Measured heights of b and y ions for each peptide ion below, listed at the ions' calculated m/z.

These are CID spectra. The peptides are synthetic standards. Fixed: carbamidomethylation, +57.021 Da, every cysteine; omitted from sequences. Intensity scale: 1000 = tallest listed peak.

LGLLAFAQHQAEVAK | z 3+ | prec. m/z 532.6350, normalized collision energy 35
BEGIN PEAKS
159.113 (14) = y3++
171.113 (46) = b2
218.150 (8) = y2
223.634 (1) = y4++
259.153 (3) = y5++
284.197 (289) = b3
317.218 (14) = y3
323.182 (1) = y6++
391.711 (44) = y7++
397.281 (149) = b4
446.261 (28) = y4
455.741 (28) = y8++
468.318 (148) = b5
476.274 (427) = b9++
491.259 (216) = y9++
517.298 (30) = y5
540.303 (4) = b10++
575.822 (7) = b11++
615.386 (45) = b6
640.343 (19) = b12++
645.357 (21) = y6
656.854 (1000) = y12++
686.424 (21) = b7
689.878 (13) = b13++
713.396 (540) = y13++
725.396 (177) = b14++
741.907 (658) = y14++
782.416 (23) = y7
814.482 (17) = b8
910.474 (5) = y8
951.541 (3) = b9
981.511 (5) = y9
1079.600 (1) = b10
1128.580 (1) = y10
1150.637 (1) = b11
1199.617 (1) = y11
1279.679 (1) = b12
END PEAKS

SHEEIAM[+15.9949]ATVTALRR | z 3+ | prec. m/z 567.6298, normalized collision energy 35
BEGIN PEAKS
166.114 (1) = y2++
175.119 (10) = y1
225.098 (168) = b2
242.095 (1) = b4++
258.174 (2) = y4++
308.698 (4) = y5++
331.220 (2) = y2
334.156 (1) = b6++
354.141 (60) = b3
358.232 (4) = y6++
407.674 (3) = b7++
408.756 (4) = y7++
443.192 (3) = b8++
444.275 (11) = y8++
444.304 (11) = y3
483.183 (33) = b4
493.716 (5) = b9++
515.341 (21) = y4
517.792 (96) = y9++
543.250 (6) = b10++
553.311 (51) = y10++
596.267 (23) = b5
609.853 (94) = y11++
616.389 (14) = y5
629.293 (1) = b12++
667.305 (13) = b6
674.374 (285) = y12++
685.835 (1) = b13++
715.457 (4) = y6
738.896 (1000) = y13++
763.885 (36) = b14++
807.425 (4) = y14++
814.340 (4) = b7
816.505 (3) = y7
885.377 (3) = b8
887.542 (2) = y8
986.425 (2) = b9
1085.493 (1) = b10
1105.615 (1) = y10
1186.541 (1) = b11
1257.578 (1) = b12
END PEAKS

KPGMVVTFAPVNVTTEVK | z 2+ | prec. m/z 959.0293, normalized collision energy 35
BEGIN PEAKS
283.176 (4) = b3
375.224 (12) = y3
414.217 (31) = b4
466.257 (8) = b9++
476.271 (56) = y4
513.285 (97) = b5
529.298 (6) = y10++
564.318 (8) = b11++
577.319 (83) = y5
612.354 (156) = b6
621.339 (34) = b12++
653.356 (8) = y12++
670.873 (65) = b13++
676.388 (37) = y6
713.401 (98) = b7
721.397 (34) = b14++
752.424 (6) = y14++
771.921 (13) = b15++
790.430 (67) = y7
836.442 (44) = b16++
846.455 (15) = y16++
860.470 (213) = b8
885.977 (61) = b17++
889.499 (16) = y8
894.982 (101) = y17++
931.507 (1000) = b9
986.552 (499) = y9
1028.560 (17) = b10
1057.589 (410) = y10
1127.628 (88) = b11
1204.657 (277) = y11
1241.671 (63) = b12
1305.705 (439) = y12
1340.740 (129) = b13
1404.773 (327) = y13
1441.787 (64) = b14
1503.842 (88) = y14
1542.835 (29) = b15
1634.882 (47) = y15
1671.877 (90) = b16
1691.904 (98) = y16
1770.946 (31) = b17
1788.956 (23) = y17
END PEAKS

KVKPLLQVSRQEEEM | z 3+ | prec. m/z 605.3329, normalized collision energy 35
BEGIN PEAKS
227.163 (3) = b4++
228.171 (15) = b2
279.101 (51) = y2
340.247 (10) = b6++
356.266 (15) = b3
404.276 (41) = b7++
408.144 (19) = y3
411.177 (7) = y6++
453.810 (78) = b8++
454.693 (36) = y7++
504.227 (35) = y8++
537.186 (12) = y4
566.402 (33) = b5
568.256 (47) = y9++
575.377 (79) = b10++
624.798 (11) = y10++
639.406 (85) = b11++
665.245 (24) = y5
679.487 (71) = b6
681.340 (8) = y11++
703.928 (182) = b12++
729.867 (40) = y12++
768.449 (1000) = b13++
793.914 (81) = y13++
807.545 (41) = b7
821.346 (39) = y6
832.970 (958) = b14++
843.448 (207) = y14++
906.614 (11) = b8
908.378 (155) = y7
993.646 (1) = b9
1007.446 (87) = y8
1135.505 (12) = y9
1149.747 (1) = b10
1248.589 (1) = y10
1458.726 (2) = y12
END PEAKS

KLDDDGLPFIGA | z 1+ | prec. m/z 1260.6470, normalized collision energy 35
BEGIN PEAKS
357.213 (4) = b3
407.229 (1) = y4
472.240 (25) = b4
504.282 (96) = y5
587.267 (107) = b5
617.366 (16) = y6
644.289 (18) = b6
674.387 (15) = y7
757.373 (589) = b7
789.414 (18) = y8
854.425 (24) = b8
904.441 (17) = y9
1001.494 (223) = b9
1019.468 (4) = y10
1114.578 (1000) = b10
1132.552 (12) = y11
1171.599 (157) = b11
END PEAKS

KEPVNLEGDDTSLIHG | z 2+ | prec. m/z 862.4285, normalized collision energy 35
BEGIN PEAKS
258.145 (18) = b2
326.182 (65) = y3
355.198 (30) = b3
429.204 (22) = y8++
434.232 (13) = b8++
439.266 (39) = y4
454.266 (61) = b4
522.236 (18) = y10++
526.298 (59) = y5
549.259 (44) = b10++
568.309 (61) = b5
627.346 (241) = y6
643.299 (23) = b12++
681.393 (138) = b6
685.333 (57) = y13++
699.841 (52) = b13++
733.860 (820) = y14++
742.373 (247) = y7
756.383 (42) = b14++
798.381 (503) = y15++
810.436 (195) = b7
824.912 (1000) = b15++
867.457 (8) = b8
914.421 (366) = y9
982.484 (153) = b9
1043.464 (283) = y10
1097.511 (174) = b10
1156.548 (165) = y11
1198.559 (50) = b11
1270.591 (205) = y12
1285.591 (43) = b12
1369.659 (16) = y13
1398.675 (122) = b13
1466.712 (379) = y14
1511.759 (729) = b14
1595.755 (8) = y15
END PEAKS

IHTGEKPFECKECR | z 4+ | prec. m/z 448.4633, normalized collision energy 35
BEGIN PEAKS
175.119 (10) = y1
198.101 (1) = y4+++
205.113 (6) = b4++
232.600 (9) = y3++
251.150 (241) = b2
251.444 (241) = y5+++
255.141 (1) = b7+++
294.458 (3) = y6+++
333.682 (4) = b6++
335.150 (56) = y2
347.178 (5) = b9+++
352.198 (22) = b3
375.832 (272) = y8+++
376.663 (312) = y5++
400.522 (4) = b10+++
409.219 (8) = b4
418.530 (35) = y9+++
441.184 (16) = y6++
443.220 (10) = b11+++
455.743 (3) = b8++
461.545 (1) = y10+++
464.192 (61) = y3
480.552 (122) = y11+++
486.234 (8) = b12+++
514.234 (1000) = y12+++
514.718 (1000) = y7++
520.264 (113) = b9++
538.262 (50) = b5
539.578 (21) = b13+++
559.921 (156) = y13+++
563.244 (418) = y8++
592.287 (14) = y4
600.279 (11) = b10++
627.292 (25) = y9++
664.327 (9) = b11++
666.357 (20) = b6
691.813 (10) = y10++
720.324 (16) = y11++
752.318 (9) = y5
881.360 (3) = y6
1028.429 (1) = y7
END PEAKS

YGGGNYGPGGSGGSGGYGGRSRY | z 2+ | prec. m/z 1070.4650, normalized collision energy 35
BEGIN PEAKS
335.135 (1) = b4
338.182 (6) = y2
425.214 (15) = y3
449.178 (17) = b5
581.315 (1) = y4
587.273 (6) = y12++
612.241 (14) = b6
630.789 (4) = y13++
638.337 (4) = y5
659.300 (10) = y14++
669.263 (11) = b7
695.358 (7) = y6
736.337 (46) = y16++
764.848 (64) = y17++
766.315 (10) = b8
823.337 (11) = b9
846.380 (47) = y18++
858.362 (14) = b20++
858.422 (14) = y7
880.358 (15) = b10
903.401 (8) = y19++
915.443 (17) = y8
931.912 (29) = y20++
960.423 (39) = y21++
967.390 (14) = b11
979.928 (228) = b22++
988.933 (1000) = y22++
1024.412 (24) = b12
1059.497 (2) = y10
1081.433 (6) = b13
1116.518 (8) = y11
1168.465 (9) = b14
1173.540 (17) = y12
1225.487 (14) = b15
1260.572 (6) = y13
1282.508 (8) = b16
1317.593 (8) = y14
1374.615 (5) = y15
1445.572 (7) = b17
1471.667 (7) = y16
1502.593 (4) = b18
1528.689 (6) = y17
1715.716 (28) = b20
1802.748 (6) = b21
END PEAKS

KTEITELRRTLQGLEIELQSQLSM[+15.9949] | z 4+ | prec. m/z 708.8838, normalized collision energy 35
BEGIN PEAKS
253.085 (515) = y2
324.522 (11) = b8+++
359.193 (3) = b3
366.169 (205) = y3
376.556 (7) = b9+++
408.229 (4) = b7++
410.238 (3) = b10+++
472.277 (7) = b4
486.280 (1) = b8++
494.228 (56) = y4
509.626 (28) = b13+++
564.330 (87) = b9++
573.324 (14) = b5
581.260 (330) = y5
590.335 (172) = b15+++
614.854 (29) = b10++
628.030 (312) = b16+++
671.396 (1000) = b11++
673.362 (31) = y17+++
702.367 (35) = b6
709.319 (3) = y6
735.425 (13) = b12++
754.070 (16) = y19+++
787.753 (11) = y20+++
815.451 (22) = b7
822.403 (98) = y7
825.448 (59) = y21+++
860.817 (23) = b22+++
868.462 (7) = y22+++
884.999 (551) = b15++
941.541 (49) = b16++
951.445 (72) = y8
971.552 (5) = b8
1009.539 (18) = y17++
1064.529 (67) = y9
1127.653 (33) = b9
1130.602 (1) = y19++
1193.572 (8) = y10
1228.701 (4) = b10
1290.721 (2) = b22++
1334.237 (4) = b23++
1352.713 (2) = y23++
END PEAKS

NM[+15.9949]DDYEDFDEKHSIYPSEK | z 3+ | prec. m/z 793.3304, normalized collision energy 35
BEGIN PEAKS
262.086 (43) = b2
276.155 (8) = y2
312.155 (2) = y5++
363.187 (11) = y3
377.113 (23) = b3
412.213 (7) = y7++
460.240 (101) = y4
480.743 (78) = y8++
492.139 (38) = b4
544.790 (24) = y9++
609.312 (73) = y10++
623.304 (101) = y5
655.203 (19) = b5
666.825 (47) = y11++
709.756 (23) = b11++
736.388 (66) = y6
740.359 (196) = y12++
778.286 (67) = b12++
784.245 (195) = b6
797.873 (26) = y13++
821.802 (23) = b13++
823.420 (93) = y7
862.394 (126) = y14++
878.344 (30) = b14++
899.272 (59) = b7
943.926 (291) = y15++
959.875 (35) = b15++
960.479 (116) = y8
1001.439 (248) = y16++
1008.402 (9) = b16++
1046.341 (18) = b8
1058.953 (1000) = y17++
1088.573 (18) = y9
1116.439 (50) = b18++
1132.470 (23) = y18++
1161.368 (37) = b9
1217.616 (10) = y10
1290.410 (18) = b10
1332.643 (4) = y11
1418.505 (13) = b11
1479.711 (3) = y12
END PEAKS

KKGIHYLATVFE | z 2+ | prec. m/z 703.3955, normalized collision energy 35
BEGIN PEAKS
257.197 (23) = b2
295.129 (302) = y2
314.219 (18) = b3
364.216 (7) = b6++
394.197 (22) = y3
420.758 (9) = b7++
427.303 (57) = b4
456.277 (23) = b8++
490.248 (5) = y8++
495.245 (33) = y4
506.801 (62) = b9++
556.335 (736) = b10++
564.362 (131) = b5
566.282 (42) = y5
575.301 (16) = y10++
629.869 (1000) = b11++
639.348 (144) = y11++
679.366 (39) = y6
727.425 (118) = b6
840.509 (183) = b7
842.429 (39) = y7
911.546 (203) = b8
979.488 (76) = y8
1012.594 (139) = b9
1092.572 (4) = y9
1111.662 (522) = b10
1149.594 (51) = y10
1258.731 (26) = b11
1277.689 (35) = y11
END PEAKS

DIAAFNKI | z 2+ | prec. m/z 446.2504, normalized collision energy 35
BEGIN PEAKS
132.102 (41) = y1
229.118 (410) = b2
260.197 (12) = y2
261.158 (1) = y4++
300.155 (174) = b3
332.195 (26) = y6++
371.193 (228) = b4
374.240 (76) = y3
380.703 (216) = b7++
518.261 (61) = b5
521.308 (289) = y4
592.345 (237) = y5
632.304 (37) = b6
663.382 (1000) = y6
760.399 (424) = b7
END PEAKS

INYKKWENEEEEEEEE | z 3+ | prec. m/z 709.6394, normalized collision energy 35
BEGIN PEAKS
228.134 (4) = b2
260.150 (10) = b4++
277.103 (52) = y2
324.197 (4) = b5++
391.198 (6) = b3
406.146 (22) = y3
417.237 (3) = b6++
481.758 (11) = b7++
519.293 (5) = b4
535.188 (23) = y4
538.780 (7) = b8++
603.301 (30) = b9++
647.388 (7) = b5
664.231 (25) = y5
667.822 (63) = b10++
732.344 (74) = b11++
793.273 (15) = y6
796.865 (145) = b12++
804.813 (3) = y12++
833.467 (4) = b6
861.386 (306) = b13++
868.860 (9) = y13++
922.316 (8) = y7
925.908 (826) = b14++
950.392 (23) = y14++
962.509 (6) = b7
990.429 (1000) = b15++
1007.413 (7) = y15++
1051.359 (3) = y8
1076.552 (2) = b8
1165.401 (3) = y9
1205.595 (2) = b9
1294.444 (1) = y10
1334.638 (2) = b10
1463.680 (1) = b11
1592.723 (1) = b12
1736.713 (1) = y13
END PEAKS